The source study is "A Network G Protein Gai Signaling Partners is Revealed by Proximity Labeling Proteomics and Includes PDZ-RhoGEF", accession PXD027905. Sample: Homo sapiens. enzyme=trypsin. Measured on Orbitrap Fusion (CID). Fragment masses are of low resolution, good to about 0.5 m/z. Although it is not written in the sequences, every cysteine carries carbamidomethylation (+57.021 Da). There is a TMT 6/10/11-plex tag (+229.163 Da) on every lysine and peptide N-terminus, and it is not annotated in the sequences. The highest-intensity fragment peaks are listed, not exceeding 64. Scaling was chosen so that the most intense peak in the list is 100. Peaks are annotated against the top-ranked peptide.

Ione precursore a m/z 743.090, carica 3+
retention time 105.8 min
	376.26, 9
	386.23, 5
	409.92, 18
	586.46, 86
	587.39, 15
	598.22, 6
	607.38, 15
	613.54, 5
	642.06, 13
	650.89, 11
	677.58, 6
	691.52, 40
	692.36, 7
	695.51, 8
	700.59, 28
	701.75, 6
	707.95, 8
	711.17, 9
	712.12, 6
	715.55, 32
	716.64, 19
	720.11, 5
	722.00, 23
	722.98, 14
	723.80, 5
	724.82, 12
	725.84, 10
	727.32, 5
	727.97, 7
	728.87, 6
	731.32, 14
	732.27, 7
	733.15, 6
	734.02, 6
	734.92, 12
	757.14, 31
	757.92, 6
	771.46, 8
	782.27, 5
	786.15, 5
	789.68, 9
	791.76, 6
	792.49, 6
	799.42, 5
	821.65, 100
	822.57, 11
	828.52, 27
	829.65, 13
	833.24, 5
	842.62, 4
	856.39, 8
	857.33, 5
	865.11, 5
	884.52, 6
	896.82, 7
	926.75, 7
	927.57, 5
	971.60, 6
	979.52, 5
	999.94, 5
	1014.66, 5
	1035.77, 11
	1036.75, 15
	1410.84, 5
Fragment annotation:
  376.26 y1
  386.23 b5^2
  586.46 y3
  587.39 y3 isotope
  607.38 b10^2
  642.06 b11-18^2
  650.89 b11^2
  691.52 b12-18^2
  700.59 b12^2
  715.55 y4
  716.64 y4 isotope
  757.14 b13^2
  771.46 b5
  821.65 b14^2
  828.52 y5
  829.65 y5 isotope
  884.52 b6
  971.60 b7
  1014.66 y7
Putative IDs: {"M(+15.99)SGLHISGGQSVLEPIK": "near certain"}
Modified residues: oxidation on M1; Molecular formula: C92[13C]8H169N23[15N]2O29S; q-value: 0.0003; Source protein: Zinc finger protein 638 (ZNF638, Q14966); Position in protein: 293-309; Order not fixed by the main ion series: M1-H5, G8-Q10, P15-I16